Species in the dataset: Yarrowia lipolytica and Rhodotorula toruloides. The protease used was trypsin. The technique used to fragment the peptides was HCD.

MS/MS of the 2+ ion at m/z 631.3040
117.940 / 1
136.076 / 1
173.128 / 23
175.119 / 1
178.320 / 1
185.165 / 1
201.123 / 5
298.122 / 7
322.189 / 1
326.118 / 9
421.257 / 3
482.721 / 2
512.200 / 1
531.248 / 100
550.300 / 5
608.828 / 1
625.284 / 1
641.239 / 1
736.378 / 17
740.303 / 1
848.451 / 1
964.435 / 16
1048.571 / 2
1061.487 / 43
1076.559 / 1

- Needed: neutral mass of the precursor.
  Computed: 1260.593 Da. Method: (m/z − 1.00728) × 2.

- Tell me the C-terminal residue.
  R = arginine.

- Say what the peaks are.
  - 173.128: a2
- 175.119: y1
- 201.123: b2
- 298.122: PC[Nethylmaleimide]-CO internal
- 322.189: y2
- 326.118: PC[Nethylmaleimide] internal
- 421.257: y3
- 482.721: y6²⁺
- 512.200: PC[Nethylmaleimide]W internal
- 531.248: y7²⁺
- 550.300: y4
- 625.284: LPC[Nethylmaleimide]W internal
- 641.239: PC[Nethylmaleimide]WE internal
- 736.378: y5
- 740.303: PC[Nethylmaleimide]WEV internal
- 964.435: y6
- 1061.487: y7

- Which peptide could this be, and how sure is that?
  SLPC[Nethylmaleimide]WEVFR (confidence 0.99)